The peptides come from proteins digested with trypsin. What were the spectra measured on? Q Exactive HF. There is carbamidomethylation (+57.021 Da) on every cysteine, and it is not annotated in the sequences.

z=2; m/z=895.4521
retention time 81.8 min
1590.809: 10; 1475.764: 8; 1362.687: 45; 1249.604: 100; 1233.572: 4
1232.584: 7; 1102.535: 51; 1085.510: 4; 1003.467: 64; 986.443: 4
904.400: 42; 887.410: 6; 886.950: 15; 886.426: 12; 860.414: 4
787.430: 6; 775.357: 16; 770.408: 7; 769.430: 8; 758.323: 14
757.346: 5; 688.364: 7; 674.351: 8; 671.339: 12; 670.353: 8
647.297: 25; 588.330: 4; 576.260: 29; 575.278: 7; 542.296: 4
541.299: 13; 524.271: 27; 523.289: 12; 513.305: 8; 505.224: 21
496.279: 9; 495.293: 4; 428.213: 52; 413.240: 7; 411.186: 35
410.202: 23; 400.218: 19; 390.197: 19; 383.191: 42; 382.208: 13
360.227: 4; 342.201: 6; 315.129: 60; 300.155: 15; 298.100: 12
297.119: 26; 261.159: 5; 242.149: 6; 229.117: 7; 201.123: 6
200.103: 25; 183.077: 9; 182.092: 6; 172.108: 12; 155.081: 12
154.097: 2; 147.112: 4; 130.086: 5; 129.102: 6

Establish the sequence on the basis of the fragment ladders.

Precursor: m/z 895.4521; charge: 2+; neutral mass: 1788.890 Da.

y fragments, read from the C-terminus, starting with one water and one proton (19.018):
y1 147.112: +128.094 = K
y3 390.197: +243.085 = possibly D + Q, or E + N, or G + W
y4 505.224: +115.027 = D
y5 576.260: +71.036 = A
y6 647.297: +71.037 = A
y7 775.357: +128.060 = Q
y8 904.400: +129.043 = E
y9 1003.467: +99.067 = V
y10 1102.535: +99.068 = V
y11 1249.604: +147.069 = F
y12 1362.687: +113.083 = L/I
y13 1475.764: +113.077 = L/I
y14 1590.809: +115.045 = D
The last y ion falls 199.09 short of MH+, which corresponds to possibly A + Q

Beginning at a proton (1.007), read the b ions from the N-terminus:
b2 200.103: +199.096 = possibly A + Q
b3 315.129: +115.026 = D
b4 428.213: +113.084 = L/I
b5 541.299: +113.086 = L/I
b6 688.364: +147.065 = F
b7 787.430: +99.066 = V

Partial sequence: <gap 199.096>DLLFVVEQAAD<gap 243.085>K. Leu and Ile weigh the same, so both are written L.

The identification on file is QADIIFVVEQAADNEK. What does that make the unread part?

The gap of 199.096 is QA, calculated 199.096.
The gap of 243.085 is NE, calculated 243.086.
The peptide's calculated mass is 1788.889 Da.

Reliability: secure
Annotated peaks: 129.102 y1-18 | 130.086 y1-17 | 147.112 y1 | 172.108 a2 | 182.092 b2-18 | 183.077 b2-17 | 200.103 b2 | 201.123 DI-28 internal | 229.117 DI internal | 261.159 IF internal | 297.119 b3-18 | 298.100 b3-17 | 300.155 ADI internal | 315.129 b3 | 342.201 DII internal | 360.227 IFV internal | 390.197 y3 | 400.218 a4 | 410.202 b4-18 | 411.186 b4-17 | 413.240 ADII internal | 428.213 b4 | 505.224 y4 | 513.305 a5 | 523.289 b5-18 | 524.271 b5-17 | 541.299 b5 | 576.260 y5 | 647.297 y6 | 670.353 b6-18 | 671.339 b6-17 | 688.364 b6 | 757.346 y7-18 | 758.323 y7-17 | 769.430 b7-18 | 770.408 b7-17 | 775.357 y7 | 787.430 b7 | 904.400 y8 | 986.443 y9-17 | 1003.467 y9 | 1085.510 y10-17 | 1102.535 y10 | 1232.584 y11-17 | 1249.604 y11 | 1362.687 y12 | 1475.764 y13 | 1590.809 y14